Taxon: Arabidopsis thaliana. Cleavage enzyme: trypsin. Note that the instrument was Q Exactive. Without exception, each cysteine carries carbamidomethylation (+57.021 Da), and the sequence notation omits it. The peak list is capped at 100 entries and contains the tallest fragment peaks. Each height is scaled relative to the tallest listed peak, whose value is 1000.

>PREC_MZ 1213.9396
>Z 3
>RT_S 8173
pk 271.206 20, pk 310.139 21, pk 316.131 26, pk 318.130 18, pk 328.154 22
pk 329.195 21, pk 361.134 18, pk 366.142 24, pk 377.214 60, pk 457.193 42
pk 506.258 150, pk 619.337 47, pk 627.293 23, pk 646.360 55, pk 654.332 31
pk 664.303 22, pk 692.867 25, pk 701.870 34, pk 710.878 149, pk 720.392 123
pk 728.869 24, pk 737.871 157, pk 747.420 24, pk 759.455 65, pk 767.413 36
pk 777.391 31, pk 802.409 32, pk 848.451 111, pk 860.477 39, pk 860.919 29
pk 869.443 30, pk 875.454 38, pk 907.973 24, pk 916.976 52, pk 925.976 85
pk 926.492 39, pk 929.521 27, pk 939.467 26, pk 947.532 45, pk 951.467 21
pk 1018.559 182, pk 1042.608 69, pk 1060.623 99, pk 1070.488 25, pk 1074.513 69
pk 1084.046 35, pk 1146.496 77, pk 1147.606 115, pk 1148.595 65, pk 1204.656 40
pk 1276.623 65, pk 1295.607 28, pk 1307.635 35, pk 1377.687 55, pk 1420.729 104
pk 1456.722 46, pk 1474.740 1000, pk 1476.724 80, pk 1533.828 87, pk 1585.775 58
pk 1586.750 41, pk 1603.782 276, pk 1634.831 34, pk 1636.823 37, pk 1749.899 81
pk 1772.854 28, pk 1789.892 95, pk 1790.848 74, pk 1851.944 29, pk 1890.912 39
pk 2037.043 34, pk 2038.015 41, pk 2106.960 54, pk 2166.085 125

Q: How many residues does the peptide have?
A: 33 residues.

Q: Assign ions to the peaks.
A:
* 377.214 = y3 +TTR
* 506.258 = y4 +E
* 619.337 = y5 +I
* 720.392 = y6 +T
* 848.451 = y7 +Q
* 1018.559 = y9 +GL
* 1147.606 = y10 +E
* 1276.623 = y11 +E
* 1377.687 = y12 +T
* 1474.740 = y13 +P
* 737.871 = y13 2+
* 1603.782 = y14 +E
* 802.409 = y14 2+
* 1789.892 = y15 +W
* 1890.912 = y16 +T
* 2106.960 = y18 +TD
* 646.360 = b6
* 759.455 = b7 +I
* 947.532 = b9 +TS
* 1060.623 = b10 +I
* 1204.656 = b12 +GS
* 1420.729 = b14 +TD
* 710.878 = b14 2+
* 1533.828 = b15 +I
* 767.413 = b15 2+
* 1749.899 = b17 +TD
* 875.454 = b17 2+
* 925.976 = b18 2+ +T
* 2037.043 = b19 +W
* 2166.085 = b20 +E
* 1456.722 = y13-H2O
* 728.869 = y13-H2O 2+
* 1585.775 = y14-H2O
* 1586.750 = y14-NH3
* 1772.854 = y15-NH3
* 929.521 = b9-H2O
* 1042.608 = b10-H2O
* 701.870 = b14-H2O 2+
* 916.976 = b18-H2O 2+
* 1074.513 = b20-H2O 2+
* 316.131 = int. WE
* 318.130 = int. TDT
* 361.134 = int. GSTD
* 457.193 = int. EPTE

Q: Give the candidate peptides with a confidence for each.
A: {"IPGLHQITSIGSTDITDTWEPTEEGLQTIETTR": 0.99}

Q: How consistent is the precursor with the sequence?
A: Error in ppm: +0.5 (calculated m/z 1213.9390).

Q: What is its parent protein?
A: (thale cress) hypothetical protein (AT9943_LOCUS1748, A0A7G2DUN1), residues 19 to 51; it is shared, with other genes numbering 5.

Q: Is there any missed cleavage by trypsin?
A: None were missed.